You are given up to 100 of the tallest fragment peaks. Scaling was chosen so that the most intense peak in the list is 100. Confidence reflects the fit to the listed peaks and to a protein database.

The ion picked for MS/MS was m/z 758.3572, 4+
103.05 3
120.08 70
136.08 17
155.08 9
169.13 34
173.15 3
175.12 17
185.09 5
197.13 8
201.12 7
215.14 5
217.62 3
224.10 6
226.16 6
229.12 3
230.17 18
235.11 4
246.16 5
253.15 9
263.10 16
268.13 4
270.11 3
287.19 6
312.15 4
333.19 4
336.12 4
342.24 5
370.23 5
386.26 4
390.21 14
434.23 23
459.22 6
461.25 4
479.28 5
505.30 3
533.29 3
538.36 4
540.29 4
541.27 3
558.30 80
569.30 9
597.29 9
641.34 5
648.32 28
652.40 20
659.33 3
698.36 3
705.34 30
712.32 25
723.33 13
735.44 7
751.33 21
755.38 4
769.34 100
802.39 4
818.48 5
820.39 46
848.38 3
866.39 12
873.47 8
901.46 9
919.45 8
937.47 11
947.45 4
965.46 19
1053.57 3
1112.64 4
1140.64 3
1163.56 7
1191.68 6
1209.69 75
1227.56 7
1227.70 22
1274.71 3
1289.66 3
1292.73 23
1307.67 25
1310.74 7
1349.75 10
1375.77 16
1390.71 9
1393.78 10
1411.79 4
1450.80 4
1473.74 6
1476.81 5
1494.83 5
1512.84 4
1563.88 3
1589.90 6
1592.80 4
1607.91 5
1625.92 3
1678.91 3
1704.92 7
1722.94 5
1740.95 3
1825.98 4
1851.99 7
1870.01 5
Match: (tmt)-GM(ox)YDGPVFDLT(ph)TTPK(tmt)GGT(ph)PAGSAR
Reliability: low
Close rivals: (tmt)-GM(ox)YDGPVFDLTTT(ph)PK(tmt)GGT(ph)PAGSAR - very low; (tmt)-GM(ox)YDGPVFDLTT(ph)TPK(tmt)GGT(ph)PAGSAR - very low
Protein match: Dihydropyrimidinase-related protein 3 (DPYSL3, Q14195)
Position in protein: 497-520
Species: Homo sapiens
Neutral mass: 3029.400 Da
Marked peaks (top candidate): b5 at 769.34; y6 at 558.30; y11-H3PO4 at 1209.69; F immonium at 120.08; int(PV-CO) at 169.13; b5-CH4SO at 705.34; b4-CH4SO at 648.32; y11 at 1307.67; b4 at 712.32; b2 at 434.23; b5-H2O at 751.33; b7 at 965.46; cleaved tag at 230.17; y1 at 175.12; Y immonium at 136.08; int(FD) at 263.10; y4 at 390.21; b6 at 866.39; a7 at 937.47; b3 at 597.29; b7-CH4SO at 901.46; int(GP) at 155.08; y12-H2O at 1390.71; a3 at 569.30; int(PV) at 197.13; y12-H3PO4 at 1310.74; b9 at 1227.56; b9-CH4SO at 1163.56; int(DL-CO) at 201.12; int(PVFD) at 459.22; b1 at 287.19; b2-CH4SO at 370.23; y7-H3PO4 at 641.34; y2 at 246.16; int(YDG) at 336.12; y13-H3PO4 at 1411.79; int(FD-CO) at 235.11; y5 at 461.25; y3 at 333.19; b7-H2O at 947.45; y13^2+ at 755.38; b6-CH4SO at 802.39; y14-H3PO4 at 1592.80; y10-H3PO4 at 1112.64; y6-H2O at 540.29; int(DL) at 229.12; b6-H2O at 848.38; b3-CH4SO at 533.29; y11-H2O at 1289.66; y6-NH3 at 541.27; int(DGP) at 270.11; y8-H3PO4 at 698.36

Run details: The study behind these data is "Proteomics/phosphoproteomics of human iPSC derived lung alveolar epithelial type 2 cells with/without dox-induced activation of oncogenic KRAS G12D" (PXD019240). The sample under study is from Homo sapiens. Sample details: strain: iPSC line with NKX2-1 GFP and SFTPC tdTomato reporters; material: iPSC-derived alveolar epithelial type 2 cells; genotype: doxycycline-inducible KRAS G12D in AAVS1; extract: phosphopeptide enrichment; tmt mix: doxycycline vs vehicle. Proteins were subjected to digestion with trypsin. Spectra were acquired on Q Exactive HF-X. Processing: isotope clusters collapsed and converted to charge 1; other peaks left as measured.